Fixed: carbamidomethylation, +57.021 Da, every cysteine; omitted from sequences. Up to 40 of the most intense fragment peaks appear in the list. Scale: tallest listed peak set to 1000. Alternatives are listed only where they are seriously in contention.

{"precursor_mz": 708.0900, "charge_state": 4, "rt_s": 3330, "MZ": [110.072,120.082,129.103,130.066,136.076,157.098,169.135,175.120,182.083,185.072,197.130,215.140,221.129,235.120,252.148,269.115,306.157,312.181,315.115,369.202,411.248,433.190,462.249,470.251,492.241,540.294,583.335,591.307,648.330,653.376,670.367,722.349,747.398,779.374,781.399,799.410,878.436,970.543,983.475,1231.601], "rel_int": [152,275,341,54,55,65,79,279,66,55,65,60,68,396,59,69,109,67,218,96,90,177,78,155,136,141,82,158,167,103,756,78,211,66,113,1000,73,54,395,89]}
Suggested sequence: VPHAWVMTCGTDGAITFWESLTGHR
Confidence in the match: 0.90
Runners-up: none
Modified residues: only the fixed ones; Monoisotopic mass: 2828.3163 Da; Mass error: +5.2 ppm; Explained intensity: 60%; Taxon: Homo sapiens; Order not fixed by the main ion series: V1-P2, H3-W5, V6-W18
Fragment matches: y1 175.120; y2 312.181; y3 369.202; y4 470.251; y5 583.335; y6 670.367; y7 799.410; b2 197.130; b5 591.307; y7-H2O 781.399; a2 169.135; internal-IT 215.140; internal-PH 235.120; internal-PHA 306.157; internal-PHAW 492.241; internal-PHAWVM 722.349; imm. H 110.072; imm. F 120.082

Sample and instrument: The biological material was derived from Homo sapiens. Ion dissociation was performed by HCD.